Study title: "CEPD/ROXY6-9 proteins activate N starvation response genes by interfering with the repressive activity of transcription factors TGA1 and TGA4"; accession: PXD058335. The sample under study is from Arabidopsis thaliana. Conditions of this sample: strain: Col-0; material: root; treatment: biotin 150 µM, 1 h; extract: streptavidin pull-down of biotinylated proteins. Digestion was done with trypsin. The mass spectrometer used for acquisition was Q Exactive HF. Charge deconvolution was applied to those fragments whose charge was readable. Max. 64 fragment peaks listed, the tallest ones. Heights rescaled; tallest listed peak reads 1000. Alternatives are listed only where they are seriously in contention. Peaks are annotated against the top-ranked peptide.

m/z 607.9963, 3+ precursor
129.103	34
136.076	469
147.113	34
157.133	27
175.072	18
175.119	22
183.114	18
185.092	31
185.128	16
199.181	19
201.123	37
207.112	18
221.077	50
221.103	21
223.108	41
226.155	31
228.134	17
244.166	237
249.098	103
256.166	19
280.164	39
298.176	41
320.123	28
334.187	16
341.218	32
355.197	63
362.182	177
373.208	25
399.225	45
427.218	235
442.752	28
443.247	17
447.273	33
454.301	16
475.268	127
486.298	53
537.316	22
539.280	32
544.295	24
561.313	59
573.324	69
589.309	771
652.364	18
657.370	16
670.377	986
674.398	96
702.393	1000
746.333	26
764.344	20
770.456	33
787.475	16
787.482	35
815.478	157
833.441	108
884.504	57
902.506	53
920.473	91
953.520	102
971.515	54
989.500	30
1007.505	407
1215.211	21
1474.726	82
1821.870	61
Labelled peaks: 129.103 [y1-H2O+], 136.076 [immonium Y], 147.113 [y1+], 175.072 [internal SS], 183.114 [internal IS-H2O], 185.092 [internal PS], 201.123 [internal IS], 221.103 [a2+], 226.155 [y2-H2O+], 228.134 [internal LN], 244.166 [y2+], 249.098 [b2+], 280.164 [internal PSL-H2O], 298.176 [internal PSL], 334.187 [a3+], 341.218 [internal LLN], 355.197 [y3-H2O+], 362.182 [b3+], 373.208 [y3+], 427.218 [internal PSLE], 442.752 [b8-H2O++], 443.247 [b8-NH3++], 447.273 [a4+], 454.301 [internal LLNL], 475.268 [b4+], 561.313 [a5+], 573.324 [y5+], 589.309 [b5+], 652.364 [y6-H2O+], 670.377 [y6+], 674.398 [a6+], 702.393 [b6+], 787.482 [a7+], 815.478 [b7+], 833.441 [y7+], 884.504 [b8-H2O+], 902.506 [b8+], 920.473 [y8+], 989.500 [y9-H2O+], 1007.505 [y9+]
Possible peptides:
  (pyro)-QHLLNLISSYPSLEPK (confident, 99%)
Modified residues: cyclisation to pyroglutamate on the N-terminus; Matched intensity: 87%; Backbone bonds with an ion: 13 of 15; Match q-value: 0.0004; Organism: Arabidopsis thaliana; Stretches of unproven order: Q1-H2, S12-L13